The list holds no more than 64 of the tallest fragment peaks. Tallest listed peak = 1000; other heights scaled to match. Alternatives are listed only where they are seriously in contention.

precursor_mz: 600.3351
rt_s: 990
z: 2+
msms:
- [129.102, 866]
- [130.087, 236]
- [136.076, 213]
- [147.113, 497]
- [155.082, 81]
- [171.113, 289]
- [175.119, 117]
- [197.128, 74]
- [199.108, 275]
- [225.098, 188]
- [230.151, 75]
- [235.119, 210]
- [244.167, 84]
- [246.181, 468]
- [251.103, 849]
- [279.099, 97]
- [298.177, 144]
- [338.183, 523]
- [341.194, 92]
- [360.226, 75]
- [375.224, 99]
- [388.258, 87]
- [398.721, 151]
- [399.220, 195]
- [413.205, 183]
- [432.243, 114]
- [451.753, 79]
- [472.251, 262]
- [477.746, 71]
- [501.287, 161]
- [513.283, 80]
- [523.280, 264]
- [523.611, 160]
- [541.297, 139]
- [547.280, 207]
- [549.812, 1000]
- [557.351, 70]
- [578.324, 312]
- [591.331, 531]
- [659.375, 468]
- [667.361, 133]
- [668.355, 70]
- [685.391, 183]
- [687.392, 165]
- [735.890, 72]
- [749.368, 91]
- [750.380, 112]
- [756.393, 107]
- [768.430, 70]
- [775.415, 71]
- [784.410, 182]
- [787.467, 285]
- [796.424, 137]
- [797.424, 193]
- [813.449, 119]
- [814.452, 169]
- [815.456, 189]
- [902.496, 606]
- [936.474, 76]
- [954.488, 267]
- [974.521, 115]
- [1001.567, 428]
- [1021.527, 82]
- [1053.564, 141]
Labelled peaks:
mz,ion
147.113,y(1)
246.181,y(2)
375.224,y(3)
432.243,y(4)
659.375,y(7)
787.467,y(8)
902.496,y(9)
451.753,y(9)^2
1001.567,y(10)
501.287,y(10)^2
549.812,y(11)^2
199.108,b(2)
298.177,b(3)
413.205,b(4)
541.297,b(5)
768.430,b(8)
954.488,b(10)
477.746,b(10)^2
1053.564,b(11)
129.102,y(1)-18
130.087,y(1)-17
523.280,b(5)-18
936.474,b(10)-18
171.113,a(2)
591.331,prec-18^2
197.128,internal-PV
Candidates, best first: {"TPVDKGGIGEVK": 0.99}
Calculated monoisotopic mass: 1198.6558 Da | Share of listed intensity explained: 55% | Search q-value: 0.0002 | Residues whose order the peaks leave open: G6-I8

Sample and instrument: Proteolysis: trypsin. The measurements used LTQ Orbitrap Elite as the mass spectrometer and HCD for fragmentation.